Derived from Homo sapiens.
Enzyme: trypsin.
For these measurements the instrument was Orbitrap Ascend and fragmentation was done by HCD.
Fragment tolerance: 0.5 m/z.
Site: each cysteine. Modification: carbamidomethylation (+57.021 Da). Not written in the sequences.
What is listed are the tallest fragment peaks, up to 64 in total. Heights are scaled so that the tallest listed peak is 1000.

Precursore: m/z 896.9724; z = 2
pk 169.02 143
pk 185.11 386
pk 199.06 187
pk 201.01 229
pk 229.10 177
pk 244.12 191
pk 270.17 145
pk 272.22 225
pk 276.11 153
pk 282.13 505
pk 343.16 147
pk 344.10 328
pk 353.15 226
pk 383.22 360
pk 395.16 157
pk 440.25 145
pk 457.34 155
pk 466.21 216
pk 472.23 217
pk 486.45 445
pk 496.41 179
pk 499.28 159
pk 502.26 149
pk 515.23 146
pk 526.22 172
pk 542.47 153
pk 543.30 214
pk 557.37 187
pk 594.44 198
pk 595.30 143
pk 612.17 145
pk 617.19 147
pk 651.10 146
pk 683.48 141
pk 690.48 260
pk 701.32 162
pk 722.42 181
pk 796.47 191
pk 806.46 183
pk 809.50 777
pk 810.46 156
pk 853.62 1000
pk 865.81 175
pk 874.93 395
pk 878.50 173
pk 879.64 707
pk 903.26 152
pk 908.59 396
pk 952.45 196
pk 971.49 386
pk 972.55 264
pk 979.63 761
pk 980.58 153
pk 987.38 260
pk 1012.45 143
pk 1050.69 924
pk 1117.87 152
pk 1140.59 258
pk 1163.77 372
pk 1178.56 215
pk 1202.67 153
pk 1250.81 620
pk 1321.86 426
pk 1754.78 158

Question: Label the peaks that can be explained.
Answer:
185.11: y1
201.01: a2
229.10: b2
282.13: y2
344.10: b3
353.15: y3
466.21: y4
472.23: b4
515.23: a5
526.22: b5-17
543.30: b5
594.44: y5
612.17: b6-18
722.42: y6
796.47: b8-18
809.50: y7
810.46: y7 M+1
908.59: y8
979.63: y9
980.58: y9 M+1
1050.69: y10
1163.77: y11
1250.81: y12
1321.86: y13

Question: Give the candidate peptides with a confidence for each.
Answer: DLDQASLAAVSQQLAPR(+10.01)
How sure: 99%

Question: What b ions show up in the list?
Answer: b2, b3, b4 and b5.